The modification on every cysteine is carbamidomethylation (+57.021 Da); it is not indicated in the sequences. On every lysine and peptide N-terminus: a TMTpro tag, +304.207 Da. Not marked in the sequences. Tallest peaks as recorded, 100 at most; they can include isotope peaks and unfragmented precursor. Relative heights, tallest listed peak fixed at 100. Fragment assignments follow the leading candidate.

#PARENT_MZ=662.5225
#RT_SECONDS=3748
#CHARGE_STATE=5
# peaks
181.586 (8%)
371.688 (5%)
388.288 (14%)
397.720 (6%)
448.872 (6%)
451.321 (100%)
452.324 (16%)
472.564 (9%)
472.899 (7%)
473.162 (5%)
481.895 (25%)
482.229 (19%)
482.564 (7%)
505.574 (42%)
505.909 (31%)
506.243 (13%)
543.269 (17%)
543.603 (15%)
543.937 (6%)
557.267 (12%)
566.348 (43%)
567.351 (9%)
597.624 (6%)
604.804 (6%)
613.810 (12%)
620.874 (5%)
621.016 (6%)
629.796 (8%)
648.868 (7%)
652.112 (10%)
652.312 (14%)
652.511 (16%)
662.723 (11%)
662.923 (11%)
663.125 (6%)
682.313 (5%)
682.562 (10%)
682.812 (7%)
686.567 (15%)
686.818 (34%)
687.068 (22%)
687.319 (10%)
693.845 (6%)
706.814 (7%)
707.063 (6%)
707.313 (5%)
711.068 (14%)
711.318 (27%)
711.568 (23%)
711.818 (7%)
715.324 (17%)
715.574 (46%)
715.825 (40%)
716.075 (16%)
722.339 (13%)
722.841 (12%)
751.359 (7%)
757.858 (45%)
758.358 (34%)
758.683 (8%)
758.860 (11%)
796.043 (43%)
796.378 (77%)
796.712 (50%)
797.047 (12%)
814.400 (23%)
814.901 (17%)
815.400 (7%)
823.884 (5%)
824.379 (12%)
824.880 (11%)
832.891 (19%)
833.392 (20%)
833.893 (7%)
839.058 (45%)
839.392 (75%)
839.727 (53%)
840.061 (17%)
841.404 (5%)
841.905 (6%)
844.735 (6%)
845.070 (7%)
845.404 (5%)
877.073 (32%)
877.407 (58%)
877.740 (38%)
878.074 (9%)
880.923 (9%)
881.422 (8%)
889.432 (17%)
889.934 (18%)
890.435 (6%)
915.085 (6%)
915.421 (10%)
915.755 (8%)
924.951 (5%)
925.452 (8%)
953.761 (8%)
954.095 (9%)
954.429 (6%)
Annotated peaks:
mz,ion
451.32,y1
566.35,y2
397.72,y4^2+
841.40,y11^2+
448.87,b8^3+
722.34,b9^2+
481.90,b9^3+
757.86,b10^2+
505.57,b10^3+
814.40,b11^2+
543.27,b11^3+
597.62,b12^3+
796.04,b17^3+
839.06,b18^3+
877.07,b19^3+
915.09,b20^3+
693.85,y9-NH3^2+
751.36,y10-NH3^2+
832.89,y11-NH3^2+
889.43,y12-NH3^2+
924.95,y13-NH3^2+
473.16,internal-ENND
452.32,y1 13C
482.23,b9^3+ 13C
482.56,b9^3+ 13C2
505.91,b10^3+ 13C
506.24,b10^3+ 13C2
543.60,b11^3+ 13C
543.94,b11^3+ 13C2
567.35,y2 13C
722.84,b9^2+ 13C
758.36,b10^2+ 13C
758.86,b10^2+ 13C2
796.38,b17^3+ 13C
796.71,b17^3+ 13C2
797.05,b17^3+ 13C3
814.90,b11^2+ 13C
815.40,b11^2+ 13C2
833.39,y11-NH3^2+ 13C
833.89,y11-NH3^2+ 13C2
839.39,b18^3+ 13C
839.73,b18^3+ 13C2
840.06,b18^3+ 13C3
841.91,y11^2+ 13C
877.41,b19^3+ 13C
877.74,b19^3+ 13C2
878.07,b19^3+ 13C3
889.93,y12-NH3^2+ 13C
890.44,y12-NH3^2+ 13C2
915.42,b20^3+ 13C
915.76,b20^3+ 13C2
925.45,y13-NH3^2+ 13C
Match: HLQNS[Phospho]HENVAIYDTHEIENNDK, confident
Molecular formula: C126[13C]14H217N36[15N]4O50P
Error: +0.2 ppm
Backbone bonds with an ion: 10 of 21
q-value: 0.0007
Protein match: Putative autophagy-related protein 11 (ATG11, Q8I659)
Position in protein: 165-186
Measured neutral mass: 3307.576 Da
Order taken from the database: H1-N8, D13-I17

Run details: Source species: Plasmodium falciparum 3D7. Experimental condition: strain: 3D7; material: schizonts; treatment: compound 2 for 2 h then washout for 15 min; extract: phosphopeptides (SMOAC TiO2 and Fe-NTA), high pH reversed-phase fraction; tmt mix: PKG-GFP control, pkg T695A and pkg T695E lines (rapamycin treated), 3 biological x 2 technical replicates; fraction: 4. Protein digestion was performed with trypsin. The mass spectrometer used was Orbitrap Eclipse, with CID as the fragmentation method.